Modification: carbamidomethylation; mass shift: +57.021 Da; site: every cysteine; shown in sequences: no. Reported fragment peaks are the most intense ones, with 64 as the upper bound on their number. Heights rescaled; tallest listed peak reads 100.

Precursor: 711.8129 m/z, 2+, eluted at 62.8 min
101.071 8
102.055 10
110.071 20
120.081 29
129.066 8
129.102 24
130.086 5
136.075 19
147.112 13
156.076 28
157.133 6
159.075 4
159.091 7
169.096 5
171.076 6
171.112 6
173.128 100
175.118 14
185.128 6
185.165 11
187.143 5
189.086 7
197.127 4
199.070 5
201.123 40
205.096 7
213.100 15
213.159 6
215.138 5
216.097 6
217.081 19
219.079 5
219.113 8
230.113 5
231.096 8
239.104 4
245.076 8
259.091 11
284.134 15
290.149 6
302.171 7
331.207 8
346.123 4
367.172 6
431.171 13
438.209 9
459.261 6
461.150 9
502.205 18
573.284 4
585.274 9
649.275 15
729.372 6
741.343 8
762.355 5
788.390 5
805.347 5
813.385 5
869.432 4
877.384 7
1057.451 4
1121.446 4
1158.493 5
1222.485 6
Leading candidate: SLTDEDLFAM[Oxidation]AGH
Conf.: high
Mods: oxidation on M10
Calculated mass: 1421.6133 Da
Precursor error: -1.4 ppm
Bonds covered: 10 of 12
Species: Phaeocystis antarctica
Termini: one end was not made by the enzyme
Order not fixed by the main ion series: S1-L2, D4-E5
Assignments: 101.071 int. AG-CO | 102.055 Imm-E | 110.071 Imm-H | 120.081 Imm-F | 129.066 int. AG | 156.076 y1+ | 173.128 a2+ | 187.143 int. LT-CO | 189.086 int. TD-CO | 197.127 int. LT-H2O | 199.070 int. TD-H2O | 201.123 b2+ | 213.100 y2+ | 215.138 int. LT | 217.081 int. TD | 219.079 int. AM[Oxidation] | 219.113 int. FA | 245.076 int. DE | 284.134 y3+ | 302.171 b3+ | 346.123 int. TDE | 367.172 y4-CH4SO+ | 431.171 y4+ | 438.209 y5-CH4SO+ | 461.150 int. TDED | 502.205 y5+ | 585.274 y6-CH4SO+ | 649.275 y6+ | 762.355 y7+ | 813.385 y8-CH4SO+ | 877.384 y8+ | 1057.451 y10-CH4SO+ | 1121.446 y10+ | 1222.485 y11+

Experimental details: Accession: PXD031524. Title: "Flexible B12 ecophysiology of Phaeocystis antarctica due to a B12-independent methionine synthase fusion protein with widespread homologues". This sample is of Phaeocystis antarctica origin. Tryptic digests of culture proteins; trap and C18 reverse-phase nano-LC (140 min gradient) on a Q Exactive Orbitrap, data-dependent top-10 MS2, label-free. The proteins underwent trypsin digestion. Instrument used: Q Exactive.